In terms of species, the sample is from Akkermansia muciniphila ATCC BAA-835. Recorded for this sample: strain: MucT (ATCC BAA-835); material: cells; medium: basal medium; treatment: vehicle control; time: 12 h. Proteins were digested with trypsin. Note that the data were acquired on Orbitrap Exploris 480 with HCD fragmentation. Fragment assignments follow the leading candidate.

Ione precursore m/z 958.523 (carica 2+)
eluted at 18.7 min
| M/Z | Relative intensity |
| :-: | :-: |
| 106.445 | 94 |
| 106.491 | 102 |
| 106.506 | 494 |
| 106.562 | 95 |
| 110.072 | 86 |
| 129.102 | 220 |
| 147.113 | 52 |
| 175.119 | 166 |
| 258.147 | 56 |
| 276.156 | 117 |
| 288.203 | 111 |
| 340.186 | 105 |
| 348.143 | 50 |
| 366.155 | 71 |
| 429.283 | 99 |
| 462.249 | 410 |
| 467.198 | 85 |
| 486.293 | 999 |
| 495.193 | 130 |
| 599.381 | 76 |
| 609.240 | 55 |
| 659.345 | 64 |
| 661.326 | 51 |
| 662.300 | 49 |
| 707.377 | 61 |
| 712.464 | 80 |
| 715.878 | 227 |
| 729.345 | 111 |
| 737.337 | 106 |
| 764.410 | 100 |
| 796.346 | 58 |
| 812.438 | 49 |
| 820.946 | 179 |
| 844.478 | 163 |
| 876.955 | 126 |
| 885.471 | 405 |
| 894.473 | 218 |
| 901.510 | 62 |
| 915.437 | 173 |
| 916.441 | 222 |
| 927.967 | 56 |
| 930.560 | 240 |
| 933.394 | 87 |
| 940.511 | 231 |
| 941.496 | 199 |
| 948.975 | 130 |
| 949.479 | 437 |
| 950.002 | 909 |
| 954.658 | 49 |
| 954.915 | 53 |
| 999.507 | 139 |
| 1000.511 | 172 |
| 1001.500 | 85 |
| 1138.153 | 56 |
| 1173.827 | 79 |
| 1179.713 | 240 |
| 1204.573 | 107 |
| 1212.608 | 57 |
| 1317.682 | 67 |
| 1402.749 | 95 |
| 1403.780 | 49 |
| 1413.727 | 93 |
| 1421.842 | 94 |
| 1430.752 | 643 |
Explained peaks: 110.07 [imm. H], 129.10 [y1-18], 147.11 [y1], 258.15 [y2-18], 276.16 [y2], 340.19 [int PLE], 348.14 [b3-18], 366.16 [b3], 467.20 [a4], 486.29 [y4], 495.19 [b4], 599.38 [y5], 609.24 [b5], 659.35 [b11^2], 707.38 [b12-17^2], 712.46 [y6], 715.88 [b12^2], 737.34 [b6], 764.41 [b13^2], 812.44 [b14-17^2], 820.95 [b14^2], 844.48 [y14^2], 876.96 [b15-17^2], 885.47 [b15^2], 901.51 [y15^2], 915.44 [b8-18], 916.44 [b8-17], 950.00 [precursor-17^2], 1179.71 [y10], 1204.57 [b10], 1317.68 [b11], 1413.73 [b12-17], 1421.84 [y12], 1430.75 [b12]
Peptide candidates: {"NNHENKPVRDLLPLEK": 0.99}
Molecular formula: C83H138N26O26 | Calculated mass: 1915.0276 Da | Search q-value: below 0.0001 | Source protein: Methionine synthase (Amuc_1961, B2UNQ8) | Location: 926-941 | Order taken from the database: P7-D10